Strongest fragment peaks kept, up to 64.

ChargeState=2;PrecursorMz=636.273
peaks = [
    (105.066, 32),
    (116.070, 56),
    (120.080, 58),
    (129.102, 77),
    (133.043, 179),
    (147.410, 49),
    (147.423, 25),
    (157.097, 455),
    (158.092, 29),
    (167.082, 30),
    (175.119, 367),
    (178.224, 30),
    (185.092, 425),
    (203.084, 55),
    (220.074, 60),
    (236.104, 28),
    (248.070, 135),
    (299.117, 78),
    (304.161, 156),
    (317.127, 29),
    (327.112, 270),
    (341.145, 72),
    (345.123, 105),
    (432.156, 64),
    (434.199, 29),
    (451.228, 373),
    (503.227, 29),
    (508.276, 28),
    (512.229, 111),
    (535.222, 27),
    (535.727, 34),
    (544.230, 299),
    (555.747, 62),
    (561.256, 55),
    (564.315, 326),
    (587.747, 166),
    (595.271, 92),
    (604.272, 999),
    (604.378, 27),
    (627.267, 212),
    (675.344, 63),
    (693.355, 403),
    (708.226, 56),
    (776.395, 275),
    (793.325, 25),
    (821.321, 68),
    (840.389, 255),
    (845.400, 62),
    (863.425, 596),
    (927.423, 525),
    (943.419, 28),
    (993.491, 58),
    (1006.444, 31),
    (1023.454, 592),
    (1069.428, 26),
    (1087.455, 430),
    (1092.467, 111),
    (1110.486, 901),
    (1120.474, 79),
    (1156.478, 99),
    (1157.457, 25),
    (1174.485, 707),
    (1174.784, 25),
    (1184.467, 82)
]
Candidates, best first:
1. PSC(cam)SM(ox)ELFER | 0.99
Modifications: carbamidomethylation on C3 and oxidation on M5
Formula: C52H82N14O19S2
Matched intensity: 89%
Backbone bonds with an ion: 9 of 9
Order taken from the database: none
Ion assignments: 120.080 F immonium, 133.043 C(cam) immonium, 157.097 a(2), 158.092 y(1)-17, 167.082 b(2)-18, 175.119 y(1), 185.092 b(2), 220.074 int. SC(cam)-28, 248.070 int. SC(cam), 304.161 y(2), 317.127 a(3), 327.112 b(3)-18, 345.123 b(3), 432.156 b(4), 434.199 y(3)-17, 451.228 y(3), 512.229 y(8)-64^2, 535.222 y(8)-18^2, 535.727 y(8)-18^2 M+1, 544.230 y(8)^2, 555.747 y(9)-64^2, 564.315 y(4), 587.747 y(9)^2, 604.272 prec-64^2, 627.267 prec-18^2, 675.344 y(5)-18, 693.355 y(5), 708.226 b(6), 776.395 y(6)-64, 793.325 a(7), 821.321 b(7), 840.389 y(6), 863.425 y(7)-64, 927.423 y(7), 1023.454 y(8)-64, 1087.455 y(8), 1110.486 y(9)-64, 1156.478 y(9)-18, 1157.457 y(9)-17, 1174.485 y(9)

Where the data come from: Synthetic tryptic peptide pools, 1 h LC gradient, Orbitrap Fusion Lumos, DDA with HCD, ion trap CID, ETD fragmentation methods. Recorded for this sample: run type: standard; material: synthetic tryptic peptide pool. Peptides were fragmented with HCD. Source: synthetic peptides.